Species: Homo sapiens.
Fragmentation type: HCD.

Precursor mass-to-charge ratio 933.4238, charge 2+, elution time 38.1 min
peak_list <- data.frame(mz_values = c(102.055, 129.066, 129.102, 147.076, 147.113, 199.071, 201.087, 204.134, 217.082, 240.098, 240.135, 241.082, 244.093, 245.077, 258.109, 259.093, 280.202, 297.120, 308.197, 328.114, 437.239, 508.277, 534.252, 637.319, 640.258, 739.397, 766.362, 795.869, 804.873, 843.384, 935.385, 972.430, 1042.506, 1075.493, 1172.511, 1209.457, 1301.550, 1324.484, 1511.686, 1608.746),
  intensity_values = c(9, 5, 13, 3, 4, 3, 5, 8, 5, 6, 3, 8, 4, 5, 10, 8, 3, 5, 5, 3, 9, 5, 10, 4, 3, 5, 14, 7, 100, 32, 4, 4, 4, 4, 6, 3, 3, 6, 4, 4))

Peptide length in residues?
Number of residues: 18.

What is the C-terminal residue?
K (lysine).

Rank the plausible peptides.
1) EQPPLEAEEPPDGGTDGK, probability 99%

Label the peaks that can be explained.
147.113 [y(1)]; 204.134 [y(2)]; 534.252 [y(6)]; 843.384 [y(9)]; 972.430 [y(10)]; 1172.511 [y(12)]; 1301.550 [y(13)]; 1511.686 [y(15)]; 1608.746 [y(16)]; 804.873 [y(16) 2+]; 258.109 [b(2)]; 129.102 [y(1)-H2O]; 795.869 [y(16)-H2O 2+]; 240.098 [b(2)-H2O]; 241.082 [b(2)-NH3]; 102.055 [a(1)]; 199.071 [internal-TD-H2O]; 201.087 [internal-EA]; 217.082 [internal-TD]; 259.093 [internal-EE]; 308.197 [internal-PPL]; 437.239 [internal-PPLE]; 508.277 [internal-PPLEA]; 637.319 [internal-PPLEAE]